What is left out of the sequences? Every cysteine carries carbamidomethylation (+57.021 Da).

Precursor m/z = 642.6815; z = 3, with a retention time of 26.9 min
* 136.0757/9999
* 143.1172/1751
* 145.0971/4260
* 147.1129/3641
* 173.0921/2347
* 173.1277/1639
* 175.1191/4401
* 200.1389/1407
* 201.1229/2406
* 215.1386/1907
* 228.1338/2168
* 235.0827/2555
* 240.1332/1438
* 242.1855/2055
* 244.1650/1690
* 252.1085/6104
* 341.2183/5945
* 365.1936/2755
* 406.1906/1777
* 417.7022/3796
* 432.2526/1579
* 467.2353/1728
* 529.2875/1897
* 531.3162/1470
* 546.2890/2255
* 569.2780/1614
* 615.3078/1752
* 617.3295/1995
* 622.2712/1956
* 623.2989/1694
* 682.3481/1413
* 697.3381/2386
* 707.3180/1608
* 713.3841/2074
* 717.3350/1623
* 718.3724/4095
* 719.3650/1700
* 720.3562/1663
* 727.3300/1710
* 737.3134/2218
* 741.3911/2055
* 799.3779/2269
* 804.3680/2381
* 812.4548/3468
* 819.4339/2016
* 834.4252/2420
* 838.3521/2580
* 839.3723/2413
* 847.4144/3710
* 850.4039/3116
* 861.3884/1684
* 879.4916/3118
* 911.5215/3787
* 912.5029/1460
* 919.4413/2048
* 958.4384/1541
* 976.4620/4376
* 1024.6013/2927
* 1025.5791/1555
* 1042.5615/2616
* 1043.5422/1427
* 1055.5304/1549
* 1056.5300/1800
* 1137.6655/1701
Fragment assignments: 147.1129: y1, 244.1650: y2, 341.2183: y3, 713.3841: y6, 812.4548: y7, 911.5215: y8, 1024.6013: y9, 173.0921: b2, 145.0971: a2
Assignment: TAQCQTVIIVVDKEPPK
Probability correct: 0.99
Modifications: only the fixed ones
Theoretical neutral mass: 1925.0292 Da
Mass error: -3.4 ppm
Matched intensity: 19%
Backbone bonds with an ion: 8 of 16
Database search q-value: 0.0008

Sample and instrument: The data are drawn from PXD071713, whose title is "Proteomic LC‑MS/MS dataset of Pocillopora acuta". Species sampled: Pocillopora acuta. Protease for the digest: trypsin. The mass spectrometer used was Q Exactive HF, with HCD as the fragmentation method.